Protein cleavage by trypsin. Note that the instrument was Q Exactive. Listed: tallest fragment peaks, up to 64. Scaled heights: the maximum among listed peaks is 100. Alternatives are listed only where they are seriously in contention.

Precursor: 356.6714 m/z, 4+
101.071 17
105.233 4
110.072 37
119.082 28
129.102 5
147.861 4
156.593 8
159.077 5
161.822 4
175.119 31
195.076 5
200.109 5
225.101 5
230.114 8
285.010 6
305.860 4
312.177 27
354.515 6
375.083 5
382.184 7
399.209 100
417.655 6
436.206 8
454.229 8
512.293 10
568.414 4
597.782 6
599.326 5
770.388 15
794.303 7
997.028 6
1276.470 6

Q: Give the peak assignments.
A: [(175.119, "y1 +R"), (312.177, "y2 +H"), (156.593, "y2++"), (399.209, "y3 +S"), (200.109, "y3++"), (512.293, "y4 +L"), (599.326, "y5 +S"), (770.388, "y7 +GN"), (454.229, "y8++ +H"), (597.782, "y11++ +DAT"), (230.114, "b2 +TQ"), (382.184, "y3-NH3"), (101.071, "imm(Q)"), (110.072, "imm(H)")]

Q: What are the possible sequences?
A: TQDATHGNSLSHR (99%)